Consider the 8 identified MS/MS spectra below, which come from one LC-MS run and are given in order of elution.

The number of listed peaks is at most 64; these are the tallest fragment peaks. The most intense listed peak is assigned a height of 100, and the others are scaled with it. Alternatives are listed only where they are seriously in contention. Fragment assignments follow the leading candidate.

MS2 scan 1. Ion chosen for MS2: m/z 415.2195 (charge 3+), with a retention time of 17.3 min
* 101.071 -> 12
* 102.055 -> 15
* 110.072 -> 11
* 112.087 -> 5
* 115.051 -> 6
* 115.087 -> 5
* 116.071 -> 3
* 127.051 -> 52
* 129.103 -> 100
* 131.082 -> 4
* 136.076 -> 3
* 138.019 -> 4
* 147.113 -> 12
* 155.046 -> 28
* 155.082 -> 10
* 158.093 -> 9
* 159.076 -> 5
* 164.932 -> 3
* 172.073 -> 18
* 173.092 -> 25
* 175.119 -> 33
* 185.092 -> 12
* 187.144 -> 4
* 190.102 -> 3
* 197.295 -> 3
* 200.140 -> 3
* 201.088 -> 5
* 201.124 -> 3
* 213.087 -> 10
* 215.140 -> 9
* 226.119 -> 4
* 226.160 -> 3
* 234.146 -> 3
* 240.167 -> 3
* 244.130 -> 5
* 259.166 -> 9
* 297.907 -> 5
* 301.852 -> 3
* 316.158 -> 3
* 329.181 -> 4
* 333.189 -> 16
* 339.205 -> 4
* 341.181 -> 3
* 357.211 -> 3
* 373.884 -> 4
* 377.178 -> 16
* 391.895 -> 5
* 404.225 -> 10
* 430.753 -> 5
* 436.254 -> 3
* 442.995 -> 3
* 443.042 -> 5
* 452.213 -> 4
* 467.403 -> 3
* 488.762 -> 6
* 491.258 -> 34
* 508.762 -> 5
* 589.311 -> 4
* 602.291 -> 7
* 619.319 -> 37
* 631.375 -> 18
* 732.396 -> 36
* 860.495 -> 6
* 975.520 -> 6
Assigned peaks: immonium Q 101.07 | immonium R-17 112.09 | b2-17 155.05 | y1-17 158.09 | b2 172.07 | y1 175.12 | y3-17 316.16 | internal LQS 329.18 | y3 333.19 | internal PDK 341.18 | internal DKL 357.21 | y4 404.23 | y8^2+ 430.75 | y5 491.26 | y6-17 602.29 | y6 619.32 | y7 732.40 | y8 860.50 | y9 975.52
Candidate: GNPDKLQSASAR (confidence 99%)

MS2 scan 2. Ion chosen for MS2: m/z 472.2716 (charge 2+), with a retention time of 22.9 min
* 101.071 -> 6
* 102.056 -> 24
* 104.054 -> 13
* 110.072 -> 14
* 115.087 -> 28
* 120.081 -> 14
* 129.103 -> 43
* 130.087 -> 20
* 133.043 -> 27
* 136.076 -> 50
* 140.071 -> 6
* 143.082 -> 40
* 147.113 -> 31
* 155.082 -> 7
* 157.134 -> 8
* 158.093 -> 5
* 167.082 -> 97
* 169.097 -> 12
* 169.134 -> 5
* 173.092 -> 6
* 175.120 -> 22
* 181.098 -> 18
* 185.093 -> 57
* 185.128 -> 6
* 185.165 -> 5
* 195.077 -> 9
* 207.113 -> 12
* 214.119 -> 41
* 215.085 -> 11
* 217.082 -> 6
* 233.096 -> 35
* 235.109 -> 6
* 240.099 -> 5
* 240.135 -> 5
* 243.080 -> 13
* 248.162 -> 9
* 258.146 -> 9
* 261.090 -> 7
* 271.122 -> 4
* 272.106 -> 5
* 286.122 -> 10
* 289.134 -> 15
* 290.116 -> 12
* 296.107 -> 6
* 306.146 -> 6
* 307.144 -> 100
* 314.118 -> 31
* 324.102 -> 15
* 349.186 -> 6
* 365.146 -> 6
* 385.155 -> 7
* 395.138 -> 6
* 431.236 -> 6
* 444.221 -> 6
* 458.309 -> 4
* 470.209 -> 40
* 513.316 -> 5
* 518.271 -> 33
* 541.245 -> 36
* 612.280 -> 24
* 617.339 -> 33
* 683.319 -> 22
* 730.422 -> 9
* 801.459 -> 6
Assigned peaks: immonium Q 101.07 | a2 115.09 | b2 143.08 | y1-17 158.09 | y1 175.12 | b3 214.12 | y4 431.24 | y5 518.27 | y6 617.34 | y7 730.42 | y8 801.46
Candidate: AAALVSGAQR (confidence 99%)
Probable second peptide in the scan: EMAAAYC[Carbamidomethyl]K, 2+, precursor 472.21. Ions: y1 147.11 | b2 261.09 | y2 307.14 | y3 470.21 | y4 541.25 | y5 612.28 | y6 683.32

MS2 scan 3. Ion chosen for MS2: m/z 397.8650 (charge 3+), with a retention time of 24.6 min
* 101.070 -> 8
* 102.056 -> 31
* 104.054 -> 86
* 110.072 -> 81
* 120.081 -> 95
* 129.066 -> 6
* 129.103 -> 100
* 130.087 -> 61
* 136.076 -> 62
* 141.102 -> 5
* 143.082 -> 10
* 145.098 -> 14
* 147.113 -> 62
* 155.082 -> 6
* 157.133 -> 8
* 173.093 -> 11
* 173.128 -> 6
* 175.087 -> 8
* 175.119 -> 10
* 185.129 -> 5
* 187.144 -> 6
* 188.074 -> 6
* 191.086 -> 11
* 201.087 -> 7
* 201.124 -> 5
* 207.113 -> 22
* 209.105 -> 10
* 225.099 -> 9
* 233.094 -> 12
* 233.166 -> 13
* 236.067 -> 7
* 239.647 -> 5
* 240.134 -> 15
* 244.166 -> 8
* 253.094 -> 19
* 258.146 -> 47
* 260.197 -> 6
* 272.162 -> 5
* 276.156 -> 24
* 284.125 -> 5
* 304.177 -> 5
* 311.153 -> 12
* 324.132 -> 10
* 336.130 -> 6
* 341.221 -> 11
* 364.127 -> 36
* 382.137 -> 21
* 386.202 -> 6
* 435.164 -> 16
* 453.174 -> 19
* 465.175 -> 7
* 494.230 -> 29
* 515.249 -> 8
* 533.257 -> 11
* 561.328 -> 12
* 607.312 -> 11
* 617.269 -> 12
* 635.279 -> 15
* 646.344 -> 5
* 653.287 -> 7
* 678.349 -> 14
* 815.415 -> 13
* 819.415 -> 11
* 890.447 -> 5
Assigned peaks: immonium E 102.06 | immonium F 120.08 | a2 145.10 | b2-18 155.08 | b2 173.09 | y1 175.12 | y3^2+ 239.65 | b3-18 284.13 | y2-18 304.18 | y6 819.42 | y7 890.45
Candidate: TAEAPEDRFR (confidence 90%)
Probable second peptide in the scan: MEDHAISMEK, 3+, precursor 397.51. Ions: y1 147.11 | y2 276.16 | y4 494.23 | y5 607.31 | y6 678.35 | y7 815.42

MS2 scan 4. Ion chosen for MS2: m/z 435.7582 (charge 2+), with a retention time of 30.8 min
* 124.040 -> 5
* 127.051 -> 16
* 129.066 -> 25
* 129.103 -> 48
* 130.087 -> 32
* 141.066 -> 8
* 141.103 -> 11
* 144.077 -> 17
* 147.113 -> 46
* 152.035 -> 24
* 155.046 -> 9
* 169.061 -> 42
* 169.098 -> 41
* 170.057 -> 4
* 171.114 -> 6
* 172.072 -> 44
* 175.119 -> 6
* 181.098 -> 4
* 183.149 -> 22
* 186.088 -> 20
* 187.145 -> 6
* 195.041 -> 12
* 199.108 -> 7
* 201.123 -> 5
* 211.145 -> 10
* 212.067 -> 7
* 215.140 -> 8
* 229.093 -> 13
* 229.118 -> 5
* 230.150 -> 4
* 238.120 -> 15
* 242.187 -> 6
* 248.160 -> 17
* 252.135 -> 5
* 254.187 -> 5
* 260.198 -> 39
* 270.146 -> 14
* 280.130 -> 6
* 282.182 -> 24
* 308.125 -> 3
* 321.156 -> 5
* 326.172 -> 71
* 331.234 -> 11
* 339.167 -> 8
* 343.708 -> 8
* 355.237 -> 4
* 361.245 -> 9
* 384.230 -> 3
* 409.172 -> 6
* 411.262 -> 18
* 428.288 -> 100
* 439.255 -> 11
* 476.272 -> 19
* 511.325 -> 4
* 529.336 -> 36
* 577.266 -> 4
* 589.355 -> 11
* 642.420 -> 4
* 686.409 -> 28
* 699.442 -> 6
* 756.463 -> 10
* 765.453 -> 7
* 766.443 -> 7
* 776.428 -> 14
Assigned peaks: y1-18 129.10 | y1-17 130.09 | a2 144.08 | y1 147.11 | b2-17 155.05 | b2 172.07 | b3-17 212.07 | b3 229.09 | y2-18 242.19 | internal TPA-18 252.14 | y2 260.20 | internal TPA 270.15 | internal PAL 282.18 | y3 331.23 | y4-17 411.26 | y4 428.29 | y5-18 511.33 | y5 529.34 | y6 642.42 | y7 699.44 | y8 756.46
Candidate: NGGLTPALK (confidence 99%)

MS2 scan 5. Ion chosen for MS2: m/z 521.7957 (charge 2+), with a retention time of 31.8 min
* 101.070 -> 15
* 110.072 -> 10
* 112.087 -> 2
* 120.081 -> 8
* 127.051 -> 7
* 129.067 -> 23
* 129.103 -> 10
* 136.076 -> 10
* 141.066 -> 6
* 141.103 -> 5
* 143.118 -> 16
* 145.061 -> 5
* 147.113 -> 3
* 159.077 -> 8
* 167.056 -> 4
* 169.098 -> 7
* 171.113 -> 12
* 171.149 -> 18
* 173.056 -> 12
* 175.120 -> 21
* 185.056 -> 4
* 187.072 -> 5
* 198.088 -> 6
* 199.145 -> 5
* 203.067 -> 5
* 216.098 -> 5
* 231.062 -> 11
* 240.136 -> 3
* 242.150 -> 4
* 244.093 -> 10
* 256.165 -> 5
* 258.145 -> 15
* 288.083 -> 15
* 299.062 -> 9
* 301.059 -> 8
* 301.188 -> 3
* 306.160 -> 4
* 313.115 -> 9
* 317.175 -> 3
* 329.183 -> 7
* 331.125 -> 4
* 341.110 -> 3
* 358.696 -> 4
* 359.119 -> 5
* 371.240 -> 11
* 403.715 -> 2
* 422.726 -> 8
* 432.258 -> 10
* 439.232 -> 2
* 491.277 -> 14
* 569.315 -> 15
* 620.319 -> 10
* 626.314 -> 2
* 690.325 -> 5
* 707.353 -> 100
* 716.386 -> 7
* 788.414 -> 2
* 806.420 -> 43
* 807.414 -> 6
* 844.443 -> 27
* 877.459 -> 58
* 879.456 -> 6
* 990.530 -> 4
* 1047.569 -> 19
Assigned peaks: immonium H 110.07 | immonium R-17 112.09 | immonium F 120.08 | a2 171.15 | y1 175.12 | b2 199.15 | b3 256.17 | y6^2+ 358.70 | y8^2+ 422.73 | y4 432.26 | y5 569.32 | y6 716.39 | y8 844.44
Candidate: VVGAFHGLSR (confidence 99%)

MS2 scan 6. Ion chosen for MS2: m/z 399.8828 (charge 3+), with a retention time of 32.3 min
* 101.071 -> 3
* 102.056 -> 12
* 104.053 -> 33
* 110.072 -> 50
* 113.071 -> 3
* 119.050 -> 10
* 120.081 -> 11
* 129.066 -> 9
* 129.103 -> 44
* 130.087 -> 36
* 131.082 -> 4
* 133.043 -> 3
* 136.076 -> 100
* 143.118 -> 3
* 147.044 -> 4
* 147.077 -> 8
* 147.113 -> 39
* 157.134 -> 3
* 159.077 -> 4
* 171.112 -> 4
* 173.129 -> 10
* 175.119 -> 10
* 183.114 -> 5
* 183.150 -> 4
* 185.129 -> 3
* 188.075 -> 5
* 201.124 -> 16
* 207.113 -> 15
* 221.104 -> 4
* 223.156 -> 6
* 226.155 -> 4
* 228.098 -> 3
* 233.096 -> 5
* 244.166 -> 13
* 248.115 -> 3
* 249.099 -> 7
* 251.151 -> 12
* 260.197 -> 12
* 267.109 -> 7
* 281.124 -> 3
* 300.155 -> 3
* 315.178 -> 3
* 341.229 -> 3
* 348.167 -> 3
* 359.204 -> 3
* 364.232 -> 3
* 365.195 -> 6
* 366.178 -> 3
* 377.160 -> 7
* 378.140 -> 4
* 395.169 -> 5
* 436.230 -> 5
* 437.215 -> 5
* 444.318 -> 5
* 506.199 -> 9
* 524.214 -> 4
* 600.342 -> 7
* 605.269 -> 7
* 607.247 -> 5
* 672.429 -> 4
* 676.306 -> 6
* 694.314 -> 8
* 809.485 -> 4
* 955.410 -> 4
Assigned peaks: immonium Q 101.07 | immonium E 102.06 | immonium M 104.05 | immonium H 110.07 | y1-18 129.10 | y1-17 130.09 | y1 147.11 | a2 233.10 | y2 260.20 | internal EVA 300.16 | internal HEV-18 348.17 | internal HEV 366.18 | internal EQH-18 377.16 | internal EQH 395.17 | internal HEVA 437.22 | y4 444.32 | internal EQHE 524.21 | y6 672.43 | y7 809.49
Candidate: MEQHEVALLK (confidence 99%)

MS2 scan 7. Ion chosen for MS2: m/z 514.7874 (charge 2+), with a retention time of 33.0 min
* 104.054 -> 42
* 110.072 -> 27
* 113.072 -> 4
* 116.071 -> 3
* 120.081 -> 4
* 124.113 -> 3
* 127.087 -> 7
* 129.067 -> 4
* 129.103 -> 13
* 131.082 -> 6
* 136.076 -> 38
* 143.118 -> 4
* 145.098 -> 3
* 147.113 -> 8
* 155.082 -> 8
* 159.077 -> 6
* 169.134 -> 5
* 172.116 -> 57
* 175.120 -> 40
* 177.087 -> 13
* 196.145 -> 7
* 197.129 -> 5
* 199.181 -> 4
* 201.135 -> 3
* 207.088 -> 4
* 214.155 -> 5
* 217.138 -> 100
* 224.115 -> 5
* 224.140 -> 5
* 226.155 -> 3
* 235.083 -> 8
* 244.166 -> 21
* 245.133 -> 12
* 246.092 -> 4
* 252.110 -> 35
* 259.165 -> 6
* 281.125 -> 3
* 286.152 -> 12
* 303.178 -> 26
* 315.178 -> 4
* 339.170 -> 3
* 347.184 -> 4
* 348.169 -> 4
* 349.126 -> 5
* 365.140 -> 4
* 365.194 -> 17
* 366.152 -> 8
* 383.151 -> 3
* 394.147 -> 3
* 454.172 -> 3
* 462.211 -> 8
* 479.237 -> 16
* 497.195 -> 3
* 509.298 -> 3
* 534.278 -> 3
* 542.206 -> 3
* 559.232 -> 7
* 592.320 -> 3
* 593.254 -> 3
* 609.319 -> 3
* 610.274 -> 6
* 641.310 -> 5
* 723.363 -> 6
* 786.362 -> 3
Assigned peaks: y1-18 129.10 | y1 147.11 | a2 214.16 | b2-18 224.14 | y2-18 226.16 | y2 244.17
Candidate: QIIESVDPK (confidence 90%)

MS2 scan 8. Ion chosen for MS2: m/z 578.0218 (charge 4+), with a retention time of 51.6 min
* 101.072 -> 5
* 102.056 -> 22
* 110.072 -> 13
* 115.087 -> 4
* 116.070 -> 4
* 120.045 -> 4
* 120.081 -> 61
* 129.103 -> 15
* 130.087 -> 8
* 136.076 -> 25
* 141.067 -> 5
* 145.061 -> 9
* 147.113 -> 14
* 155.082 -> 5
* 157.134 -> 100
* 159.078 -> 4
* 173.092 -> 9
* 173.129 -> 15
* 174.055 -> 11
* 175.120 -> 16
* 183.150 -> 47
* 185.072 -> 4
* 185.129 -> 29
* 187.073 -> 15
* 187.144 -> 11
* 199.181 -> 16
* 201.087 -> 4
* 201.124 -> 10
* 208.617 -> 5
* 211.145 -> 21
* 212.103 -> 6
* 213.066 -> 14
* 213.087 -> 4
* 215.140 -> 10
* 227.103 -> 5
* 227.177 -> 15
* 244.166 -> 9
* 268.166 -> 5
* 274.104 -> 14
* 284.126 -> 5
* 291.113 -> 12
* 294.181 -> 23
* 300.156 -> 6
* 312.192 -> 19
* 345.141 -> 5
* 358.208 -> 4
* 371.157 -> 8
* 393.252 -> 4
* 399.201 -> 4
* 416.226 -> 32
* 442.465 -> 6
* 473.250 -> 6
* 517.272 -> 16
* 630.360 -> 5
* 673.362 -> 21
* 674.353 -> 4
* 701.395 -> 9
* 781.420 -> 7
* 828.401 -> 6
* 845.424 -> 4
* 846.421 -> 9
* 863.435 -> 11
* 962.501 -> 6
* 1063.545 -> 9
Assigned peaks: immonium Q 101.07 | immonium E 102.06 | immonium F 120.08 | a2 159.08 | y1 175.12 | b2 187.07 | y4^2+ 208.62 | internal SGE 274.10 | internal ITP-18 294.18 | b3 300.16 | internal ITP 312.19 | y4-17 399.20 | y4 416.23 | y5 517.27 | y6 630.36 | y7 701.40
Candidate: ADIAQTFGSGEEDESAAITPSGR (confidence 90%)

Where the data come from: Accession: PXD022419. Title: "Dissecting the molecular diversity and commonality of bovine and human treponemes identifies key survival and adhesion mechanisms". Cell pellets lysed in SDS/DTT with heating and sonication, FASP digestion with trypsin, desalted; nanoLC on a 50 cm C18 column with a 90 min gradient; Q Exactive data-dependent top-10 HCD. Sample conditions: organism: Treponema sp. T19; material: cell pellet. The enzyme used for digestion was trypsin. Which instrument? Q Exactive.